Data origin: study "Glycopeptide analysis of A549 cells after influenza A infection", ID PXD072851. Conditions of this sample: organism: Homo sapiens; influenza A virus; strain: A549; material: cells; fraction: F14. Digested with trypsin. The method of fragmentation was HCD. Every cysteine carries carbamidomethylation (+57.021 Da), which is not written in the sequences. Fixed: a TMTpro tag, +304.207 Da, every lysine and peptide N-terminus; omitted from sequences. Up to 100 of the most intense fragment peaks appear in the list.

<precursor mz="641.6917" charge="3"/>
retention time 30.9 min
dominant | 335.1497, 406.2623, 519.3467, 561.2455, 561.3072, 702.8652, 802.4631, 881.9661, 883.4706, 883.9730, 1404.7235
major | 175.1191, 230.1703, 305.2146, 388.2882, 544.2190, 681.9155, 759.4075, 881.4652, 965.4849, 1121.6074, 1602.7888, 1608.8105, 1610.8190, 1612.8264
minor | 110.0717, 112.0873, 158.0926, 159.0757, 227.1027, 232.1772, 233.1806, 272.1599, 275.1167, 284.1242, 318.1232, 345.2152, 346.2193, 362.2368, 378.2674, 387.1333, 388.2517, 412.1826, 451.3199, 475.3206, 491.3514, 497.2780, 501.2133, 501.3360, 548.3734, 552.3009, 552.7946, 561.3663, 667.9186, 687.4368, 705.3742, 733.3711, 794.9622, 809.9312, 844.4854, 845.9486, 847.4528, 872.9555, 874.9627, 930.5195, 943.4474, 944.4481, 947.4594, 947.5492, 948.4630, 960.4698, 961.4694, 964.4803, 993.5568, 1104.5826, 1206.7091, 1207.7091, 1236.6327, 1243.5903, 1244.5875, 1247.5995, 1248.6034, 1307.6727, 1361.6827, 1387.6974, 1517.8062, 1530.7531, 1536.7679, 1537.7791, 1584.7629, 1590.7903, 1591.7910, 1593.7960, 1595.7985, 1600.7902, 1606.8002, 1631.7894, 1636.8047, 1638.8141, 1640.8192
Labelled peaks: 175.1191 -> y1, 335.1497 -> y2, 561.2455 -> y4, 993.5568 -> y5, 497.2780 -> y5++, 1121.6074 -> y6, 561.3072 -> y6++, 1236.6327 -> y7, 1307.6727 -> y8, 1404.7235 -> y9, 702.8652 -> y9++, 1517.8062 -> y10, 759.4075 -> y10++, 406.2623 -> b1, 519.3467 -> b2, 687.4368 -> b4, 802.4631 -> b5, 930.5195 -> b6, 681.9155 -> b7++, 794.9622 -> b9++, 158.0926 -> y1-NH3, 318.1232 -> y2-NH3, 544.2190 -> y4-NH3, 1104.5826 -> y6-NH3, 552.3009 -> y6-H2O++, 552.7946 -> y6-NH3++, 1387.6974 -> y9-NH3, 501.3360 -> b2-H2O, 378.2674 -> a1, 491.3514 -> a2, 227.1027 -> int(PE), 284.1242 -> int(PAD), 387.1333 -> int(PEC), 412.1826 -> int(PADQ), 561.3663 -> int(QK), 844.4854 -> int(PADQK), 112.0873 -> Imm-R-NH3, 305.2146 -> whole tag
First choice: TLPADQKPECR [0.99]
Elemental formula: C70[13C]14H141N19[15N]4O25S; Precursor error: -0.4 ppm; Explained intensity: 52%; Bonds covered: 9 of 10; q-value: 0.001; Protein match: Alpha-ketoglutarate-dependent dioxygenase FTO (FTO, Q9C0B1)